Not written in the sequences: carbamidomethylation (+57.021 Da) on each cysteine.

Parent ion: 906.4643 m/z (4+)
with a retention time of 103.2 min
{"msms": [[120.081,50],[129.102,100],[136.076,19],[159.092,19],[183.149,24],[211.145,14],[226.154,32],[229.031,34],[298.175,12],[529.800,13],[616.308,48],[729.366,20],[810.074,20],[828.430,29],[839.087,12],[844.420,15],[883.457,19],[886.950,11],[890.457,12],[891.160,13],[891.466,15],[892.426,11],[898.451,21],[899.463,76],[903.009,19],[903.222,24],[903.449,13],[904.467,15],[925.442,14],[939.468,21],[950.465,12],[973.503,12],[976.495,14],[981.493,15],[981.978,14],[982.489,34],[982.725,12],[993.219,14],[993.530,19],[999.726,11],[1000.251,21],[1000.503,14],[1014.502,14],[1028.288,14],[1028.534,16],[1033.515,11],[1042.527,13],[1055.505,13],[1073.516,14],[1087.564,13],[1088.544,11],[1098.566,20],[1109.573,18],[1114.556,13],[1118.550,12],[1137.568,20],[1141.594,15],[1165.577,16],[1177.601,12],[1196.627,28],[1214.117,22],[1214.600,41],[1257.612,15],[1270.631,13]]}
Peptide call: KDEWGLVAPISPGPLTPMREKDVFDDIPKWEG - 90%
Molecular formula: C166H252N40O49S; Error: +2.9 ppm; Share of listed intensity explained: 29%; Bonds covered: 10 of 31; Observed mass: 3621.828 Da
Assignments:
120.08: imm. F
159.09: imm. W
298.18: PIS internal
616.31: y5
729.37: b6
828.43: b7
844.42: y7
899.46: b8
981.49: y16^2
1088.54: y18^2
1165.58: y20^2
1196.63: b11
1214.12: y21^2
1257.61: y22^2

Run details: Taxon: Homo sapiens. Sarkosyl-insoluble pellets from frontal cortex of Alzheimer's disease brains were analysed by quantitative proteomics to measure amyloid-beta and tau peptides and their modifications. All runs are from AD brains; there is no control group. Recorded for this sample: material: frontal cortex; clinical group: Alzheimer's disease. Enzyme: Lys-N. Fragmentation by HCD; spectra measured on Orbitrap Eclipse.